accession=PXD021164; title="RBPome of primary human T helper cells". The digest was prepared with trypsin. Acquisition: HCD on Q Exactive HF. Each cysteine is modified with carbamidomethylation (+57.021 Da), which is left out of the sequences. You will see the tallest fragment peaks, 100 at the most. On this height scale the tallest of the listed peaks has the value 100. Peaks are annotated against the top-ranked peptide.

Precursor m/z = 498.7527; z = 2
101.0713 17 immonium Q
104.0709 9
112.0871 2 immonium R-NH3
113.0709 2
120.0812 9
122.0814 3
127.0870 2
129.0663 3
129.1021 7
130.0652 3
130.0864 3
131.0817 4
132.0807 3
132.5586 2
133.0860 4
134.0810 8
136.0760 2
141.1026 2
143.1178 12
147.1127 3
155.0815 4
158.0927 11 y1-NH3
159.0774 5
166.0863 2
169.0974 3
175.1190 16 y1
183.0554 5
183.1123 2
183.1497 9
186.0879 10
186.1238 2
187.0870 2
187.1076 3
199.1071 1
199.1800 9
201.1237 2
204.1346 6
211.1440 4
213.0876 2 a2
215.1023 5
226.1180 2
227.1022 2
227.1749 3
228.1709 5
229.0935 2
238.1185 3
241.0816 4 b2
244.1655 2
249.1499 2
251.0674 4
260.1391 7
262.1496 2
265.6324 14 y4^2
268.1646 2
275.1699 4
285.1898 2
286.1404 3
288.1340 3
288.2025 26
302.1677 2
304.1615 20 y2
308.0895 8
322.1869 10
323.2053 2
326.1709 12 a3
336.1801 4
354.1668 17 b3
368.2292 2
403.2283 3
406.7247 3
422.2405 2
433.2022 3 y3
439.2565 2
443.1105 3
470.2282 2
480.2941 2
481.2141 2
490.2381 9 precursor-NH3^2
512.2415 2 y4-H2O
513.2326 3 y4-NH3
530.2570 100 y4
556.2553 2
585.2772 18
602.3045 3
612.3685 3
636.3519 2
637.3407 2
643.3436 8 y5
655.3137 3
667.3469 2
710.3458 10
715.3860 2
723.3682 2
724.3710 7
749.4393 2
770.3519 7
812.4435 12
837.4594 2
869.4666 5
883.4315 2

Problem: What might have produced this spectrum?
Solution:
#1 [-17.0265]-QEILPEER - 99%

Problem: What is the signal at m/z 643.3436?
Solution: The peak at m/z 643.3436 comes from y5, that is, the last 5 residues (LPEER), charge 1+.

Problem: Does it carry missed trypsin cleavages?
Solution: Zero missed sites.

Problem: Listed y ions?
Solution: y1, y2, y3, y4 and y5.